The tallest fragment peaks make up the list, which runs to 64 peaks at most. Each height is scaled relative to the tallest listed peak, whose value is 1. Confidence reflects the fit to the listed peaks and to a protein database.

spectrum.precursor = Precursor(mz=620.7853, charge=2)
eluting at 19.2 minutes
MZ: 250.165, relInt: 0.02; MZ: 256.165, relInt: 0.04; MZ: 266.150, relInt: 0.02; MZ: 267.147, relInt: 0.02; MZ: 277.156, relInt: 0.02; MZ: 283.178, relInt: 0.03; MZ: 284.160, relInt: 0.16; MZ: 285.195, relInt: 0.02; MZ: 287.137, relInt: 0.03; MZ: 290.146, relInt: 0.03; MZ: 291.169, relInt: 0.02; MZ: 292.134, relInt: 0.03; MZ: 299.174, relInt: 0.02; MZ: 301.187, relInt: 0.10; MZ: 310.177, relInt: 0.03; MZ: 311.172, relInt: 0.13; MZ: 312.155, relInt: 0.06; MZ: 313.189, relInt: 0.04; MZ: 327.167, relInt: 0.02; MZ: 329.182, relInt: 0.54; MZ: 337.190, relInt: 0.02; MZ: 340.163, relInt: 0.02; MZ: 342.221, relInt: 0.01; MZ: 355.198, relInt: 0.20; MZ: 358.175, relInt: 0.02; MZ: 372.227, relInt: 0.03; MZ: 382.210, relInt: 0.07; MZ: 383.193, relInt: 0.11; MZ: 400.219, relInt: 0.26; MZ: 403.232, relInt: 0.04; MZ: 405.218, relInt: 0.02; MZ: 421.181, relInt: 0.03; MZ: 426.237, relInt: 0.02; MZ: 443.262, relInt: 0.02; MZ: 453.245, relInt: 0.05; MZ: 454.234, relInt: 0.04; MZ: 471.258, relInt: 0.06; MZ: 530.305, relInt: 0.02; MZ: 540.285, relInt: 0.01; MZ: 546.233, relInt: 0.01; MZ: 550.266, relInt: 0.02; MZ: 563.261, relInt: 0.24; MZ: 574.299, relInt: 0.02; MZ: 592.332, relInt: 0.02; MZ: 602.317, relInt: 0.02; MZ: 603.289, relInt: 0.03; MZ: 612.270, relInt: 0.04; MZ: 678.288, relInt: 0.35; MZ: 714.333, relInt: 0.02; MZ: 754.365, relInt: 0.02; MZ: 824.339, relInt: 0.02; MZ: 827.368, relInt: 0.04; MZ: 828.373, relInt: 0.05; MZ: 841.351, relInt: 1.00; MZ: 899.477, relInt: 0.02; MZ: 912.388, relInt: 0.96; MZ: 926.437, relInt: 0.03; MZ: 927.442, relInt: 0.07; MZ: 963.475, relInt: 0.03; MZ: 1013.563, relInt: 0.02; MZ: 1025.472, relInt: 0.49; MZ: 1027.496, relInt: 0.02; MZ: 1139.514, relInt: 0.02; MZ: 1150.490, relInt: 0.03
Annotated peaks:
y2 +DR 290.146
y3 +L 403.232
y4 +C(cam) 563.261
y5 +N(deam) 678.288
y6 +Y 841.351
y6(2+) 421.181
y7 +A 912.388
y8 +L 1025.472
y9 +N 1139.514
b3 +TNL 329.182
b4 +A 400.219
y4-NH3 546.233
b3-H2O 311.172
b3-NH3 312.155
b4-H2O 382.210
b4-NH3 383.193
a3 301.187
a4 372.227
parent-NH3(2+) 612.270
NLA internal 299.174
Interpretation: TNLAYN(deam)C(cam)LDR
Probability correct: 0.99
Also possible: nothing close
Mods: deamidation on N6 and carbamidomethylation on C7; Elemental formula: C51H81N15O19S; Precursor error: +0.5 ppm; Backbone bonds with an ion: 8 of 9; Protein: Acetyl-coenzyme A synthetase (acsA, Q1D984); Position in protein: 91-100; Neutral mass: 1239.556 Da

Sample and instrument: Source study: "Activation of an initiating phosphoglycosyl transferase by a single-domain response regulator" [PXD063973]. The origin of the sample is Myxococcus xanthus DK 1622. Conditions of this sample: strain: DK1622 background; material: cells. Proteins were subjected to digestion with trypsin. Mass spectrometer Orbitrap Exploris 480, fragmentation HCD.